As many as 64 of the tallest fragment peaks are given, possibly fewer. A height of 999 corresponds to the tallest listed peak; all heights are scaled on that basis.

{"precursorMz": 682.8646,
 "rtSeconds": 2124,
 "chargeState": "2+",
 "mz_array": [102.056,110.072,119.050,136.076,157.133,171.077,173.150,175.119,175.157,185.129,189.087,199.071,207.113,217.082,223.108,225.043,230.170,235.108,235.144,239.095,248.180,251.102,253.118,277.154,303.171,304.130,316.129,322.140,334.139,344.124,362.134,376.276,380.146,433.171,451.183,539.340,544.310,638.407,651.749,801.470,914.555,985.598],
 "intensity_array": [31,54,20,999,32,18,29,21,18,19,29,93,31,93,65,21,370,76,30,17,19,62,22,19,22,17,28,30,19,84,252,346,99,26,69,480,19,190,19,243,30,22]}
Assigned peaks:
ion	m/z
y1	376.28
y2	539.34
y3	638.41
y4	801.47
y5	914.56
y6	985.60
b2	217.08
b3	380.15
b4	451.18
b2-H2O	199.07
b3-H2O	362.13
b4-H2O	433.17
a1	102.06
a2	189.09
internal AI-CO	157.13
internal AI	185.13
internal YA-CO	207.11
internal SY-CO	223.11
internal YA	235.11
internal SY	251.10
internal IY	277.15
internal SYA-H2O	304.13
internal SYA	322.14
imm Y	136.08
tag ion	230.17
What it could be:
1. ESYAIYVYK(+229.16) (very high)
Calculated monoisotopic mass: 1363.7227 Da
Precursor error: -5.9 ppm
Precursor neutral mass: 1363.715 Da

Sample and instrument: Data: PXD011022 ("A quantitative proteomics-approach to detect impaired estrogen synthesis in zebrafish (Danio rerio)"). The biological source of the sample is Danio rerio. The sample: material: testis; time: 21 days exposure. The peptides come from proteins digested with trypsin. The spectra were recorded on Q Exactive.